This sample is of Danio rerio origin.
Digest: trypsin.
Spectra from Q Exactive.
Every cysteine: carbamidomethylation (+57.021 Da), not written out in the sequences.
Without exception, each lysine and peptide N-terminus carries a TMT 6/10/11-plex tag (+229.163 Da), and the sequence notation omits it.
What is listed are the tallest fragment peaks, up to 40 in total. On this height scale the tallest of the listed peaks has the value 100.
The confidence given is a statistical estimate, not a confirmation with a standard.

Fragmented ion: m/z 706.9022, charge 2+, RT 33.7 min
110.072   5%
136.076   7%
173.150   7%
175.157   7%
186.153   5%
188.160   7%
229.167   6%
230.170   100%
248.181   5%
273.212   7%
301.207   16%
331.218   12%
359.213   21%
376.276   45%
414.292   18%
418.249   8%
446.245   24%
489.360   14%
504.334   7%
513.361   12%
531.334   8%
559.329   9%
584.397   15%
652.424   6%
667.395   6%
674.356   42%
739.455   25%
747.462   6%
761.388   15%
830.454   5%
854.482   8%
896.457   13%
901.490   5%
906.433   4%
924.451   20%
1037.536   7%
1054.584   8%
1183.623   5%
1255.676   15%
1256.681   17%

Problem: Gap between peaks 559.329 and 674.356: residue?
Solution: The gap comes to 115.027. The residue that fits is aspartate (D), residue mass 115.027.

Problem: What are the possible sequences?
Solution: ESIDSYIK, almost certain, 99%

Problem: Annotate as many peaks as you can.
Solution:
* 136.076 = imm(Y)
* 230.170 = whole tag
* 331.218 = a1+
* 359.213 = b1+
* 376.276 = y1+
* 418.249 = a2+
* 446.245 = b2+
* 489.360 = y2+
* 531.334 = a3+
* 559.329 = b3+
* 652.424 = y3+
* 674.356 = b4+
* 739.455 = y4+
* 761.388 = b5+
* 854.482 = y5+
* 896.457 = a6+
* 906.433 = b6-H2O+
* 924.451 = b6+
* 1037.536 = b7+

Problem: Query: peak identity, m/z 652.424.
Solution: m/z 652.424 is identified as y3+, representing the last 3 residues (YIK), charge 1+.

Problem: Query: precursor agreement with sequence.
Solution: The error is -4.7 ppm, given a calculated m/z of 706.9055.

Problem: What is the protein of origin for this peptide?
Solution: Clathrin heavy chain (cltca, A0A286YAZ4), residues 1127 to 1134.

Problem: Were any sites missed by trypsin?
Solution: No, none.